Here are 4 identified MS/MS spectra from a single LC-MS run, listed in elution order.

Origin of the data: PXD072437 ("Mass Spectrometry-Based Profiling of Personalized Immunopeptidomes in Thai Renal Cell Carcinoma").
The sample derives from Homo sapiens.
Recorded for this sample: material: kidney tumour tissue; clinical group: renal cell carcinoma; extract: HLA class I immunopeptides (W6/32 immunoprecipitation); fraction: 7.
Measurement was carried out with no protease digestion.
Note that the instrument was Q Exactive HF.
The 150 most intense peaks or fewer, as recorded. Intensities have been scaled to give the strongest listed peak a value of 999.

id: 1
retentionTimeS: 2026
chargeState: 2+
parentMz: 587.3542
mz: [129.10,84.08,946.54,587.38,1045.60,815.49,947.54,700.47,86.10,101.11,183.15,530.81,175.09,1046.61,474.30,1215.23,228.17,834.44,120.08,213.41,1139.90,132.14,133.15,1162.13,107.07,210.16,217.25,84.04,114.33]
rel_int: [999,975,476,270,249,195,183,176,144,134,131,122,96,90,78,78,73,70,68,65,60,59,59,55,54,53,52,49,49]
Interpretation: KVMDLSIVRL 90%
Modifications: none
Theoretical neutral mass: 1172.6951 Da
Precursor error: -1.1 ppm
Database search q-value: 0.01
Protein's organism: Homo sapiens
What each peak is:
ion	m/z
K-NH3 immonium	84.08
y8	946.54
y9	1045.60
y7	815.49
y8 isotope	947.54
y6	700.47
L/I immonium	86.10
a1	101.11
y9 isotope	1046.61
b2	228.17
b2-H2O	210.16

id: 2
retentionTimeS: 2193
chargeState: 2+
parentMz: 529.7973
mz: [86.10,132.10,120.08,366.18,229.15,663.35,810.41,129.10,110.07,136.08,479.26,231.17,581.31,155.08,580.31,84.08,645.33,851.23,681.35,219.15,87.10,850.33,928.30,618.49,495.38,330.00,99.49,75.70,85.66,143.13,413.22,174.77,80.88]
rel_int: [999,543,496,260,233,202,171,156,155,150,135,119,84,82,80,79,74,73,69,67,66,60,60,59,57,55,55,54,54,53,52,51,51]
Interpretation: VEHLTTFVL 99%
Modifications: none
Theoretical neutral mass: 1057.5808 Da
Precursor error: -0.7 ppm
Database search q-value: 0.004
Protein's organism: Homo sapiens
What each peak is:
ion	m/z
L/I immonium	86.10
y1	132.10
F immonium	120.08
b3	366.18
b6-H2O	663.35
b7-H2O	810.41
H immonium	110.07
b4	479.26
y2	231.17
b5	580.31
b6	681.35
L/I immonium isotope	87.10

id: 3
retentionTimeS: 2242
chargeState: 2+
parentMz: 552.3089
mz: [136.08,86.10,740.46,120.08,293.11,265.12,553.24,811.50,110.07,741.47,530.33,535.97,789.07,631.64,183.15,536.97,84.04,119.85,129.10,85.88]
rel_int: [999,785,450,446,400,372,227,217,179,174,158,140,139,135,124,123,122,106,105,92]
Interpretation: YEAPLLERL 90%
Modifications: none
Theoretical neutral mass: 1102.6023 Da
Precursor error: +0.9 ppm
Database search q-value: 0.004
Protein's organism: Homo sapiens
What each peak is:
ion	m/z
Y immonium	136.08
L/I immonium	86.10
y6	740.46
b2	293.11
a2	265.12
y7	811.50
y6 isotope	741.47
y4	530.33
E-H2O immonium	84.04

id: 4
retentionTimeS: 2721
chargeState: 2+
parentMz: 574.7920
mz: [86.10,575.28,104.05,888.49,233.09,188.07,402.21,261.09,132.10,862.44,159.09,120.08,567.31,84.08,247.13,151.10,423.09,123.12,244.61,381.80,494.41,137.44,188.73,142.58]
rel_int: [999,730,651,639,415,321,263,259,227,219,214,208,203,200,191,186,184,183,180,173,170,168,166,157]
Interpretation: MEWLRSVDL 90%
Modifications: none
Theoretical neutral mass: 1147.5696 Da
Precursor error: -0.1 ppm
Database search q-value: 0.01
What each peak is:
ion	m/z
L/I immonium	86.10
M immonium	104.05
y7	888.49
a2	233.09
b2	261.09
y1	132.10
W immonium	159.09
y2	247.13